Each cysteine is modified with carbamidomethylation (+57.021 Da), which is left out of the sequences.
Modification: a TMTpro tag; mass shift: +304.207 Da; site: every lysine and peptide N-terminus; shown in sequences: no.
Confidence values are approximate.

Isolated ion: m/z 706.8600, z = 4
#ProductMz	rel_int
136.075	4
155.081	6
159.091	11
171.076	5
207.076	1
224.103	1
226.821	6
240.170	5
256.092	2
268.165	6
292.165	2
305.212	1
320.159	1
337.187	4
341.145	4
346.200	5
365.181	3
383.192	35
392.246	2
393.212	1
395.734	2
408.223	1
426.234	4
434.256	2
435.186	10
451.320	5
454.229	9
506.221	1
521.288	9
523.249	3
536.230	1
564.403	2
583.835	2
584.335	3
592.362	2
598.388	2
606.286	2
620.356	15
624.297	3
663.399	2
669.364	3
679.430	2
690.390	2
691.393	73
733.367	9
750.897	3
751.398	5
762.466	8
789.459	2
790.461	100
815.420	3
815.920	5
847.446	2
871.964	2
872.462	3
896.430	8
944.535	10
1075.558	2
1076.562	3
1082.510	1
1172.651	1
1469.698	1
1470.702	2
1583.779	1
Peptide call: ESPDYWLEYGNPWEFKR
ID confidence: fairly confident
Modified residues: only the fixed ones
Elemental formula: C121[13C]14H188N26[15N]4O36
Calculated monoisotopic mass: 2823.4154 Da
Error: -1.6 ppm
Matched intensity: 17%
Observed mass: 2823.411 Da
What each peak is: imm. W (159.091); b4 (733.367); b2 (521.288); b5 (896.430); y9 2+ isotope (751.398); y10 2+ isotope (815.920); imm. Y (136.075); y11 2+ isotope (872.462); y10 2+ (815.420); y8 2+ (669.364); y9 2+ (750.897); b1 (434.256); y11 2+ (871.964); b9-H2O isotope (1470.702); y6 2+ (583.835); intact tag (305.212); b6 (1082.510); b9-H2O (1469.698)

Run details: Cleavage enzyme: trypsin. Spectra were acquired on Orbitrap Fusion Lumos.